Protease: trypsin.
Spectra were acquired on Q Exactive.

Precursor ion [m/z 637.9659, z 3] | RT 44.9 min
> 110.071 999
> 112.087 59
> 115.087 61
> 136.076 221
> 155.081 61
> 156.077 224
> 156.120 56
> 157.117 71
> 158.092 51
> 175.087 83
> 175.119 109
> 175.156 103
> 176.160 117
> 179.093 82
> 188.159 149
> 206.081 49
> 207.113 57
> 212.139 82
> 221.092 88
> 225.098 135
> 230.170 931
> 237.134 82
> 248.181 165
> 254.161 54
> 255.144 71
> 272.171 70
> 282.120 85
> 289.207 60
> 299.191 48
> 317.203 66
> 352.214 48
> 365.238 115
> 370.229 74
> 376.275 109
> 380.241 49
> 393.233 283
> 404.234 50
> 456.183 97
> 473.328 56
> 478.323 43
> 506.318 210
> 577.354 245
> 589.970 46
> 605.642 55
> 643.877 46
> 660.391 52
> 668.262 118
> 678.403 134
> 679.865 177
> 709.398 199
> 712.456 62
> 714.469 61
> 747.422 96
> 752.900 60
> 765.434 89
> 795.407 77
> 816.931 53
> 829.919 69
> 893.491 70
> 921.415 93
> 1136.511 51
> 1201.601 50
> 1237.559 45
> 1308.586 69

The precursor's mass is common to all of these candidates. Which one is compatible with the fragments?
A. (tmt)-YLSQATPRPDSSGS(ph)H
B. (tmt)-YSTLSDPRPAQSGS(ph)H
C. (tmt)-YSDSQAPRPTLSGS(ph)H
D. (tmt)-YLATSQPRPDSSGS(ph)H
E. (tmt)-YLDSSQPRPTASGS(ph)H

Answer: D
Looking at matched b and y ions, we get 6 for A, 3 for B, 3 for C, 10 for D and 4 for E.

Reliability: 0.95
Labelled peaks:
  110.07 immonium H
  112.09 immonium R-NH3
  136.08 immonium Y
  156.08 y1
  225.10 y2-H3PO4
  230.17 intact tag
  254.16 PR internal
  282.12 y3-H3PO4
  365.24 a1
  393.23 b1
  456.18 y5-H3PO4
  478.32 a2
  506.32 b2
  577.35 b3
  660.39 b4-H2O
  668.26 y12++
  678.40 b4
  679.87 b10++
  747.42 b5-H2O
  765.43 b5
  795.41 b13++
  829.92 b14-H3PO4++
  893.49 b6
  921.42 y9-H3PO4
  1136.51 y11-H3PO4
  1237.56 y12-H3PO4
  1308.59 y13-H3PO4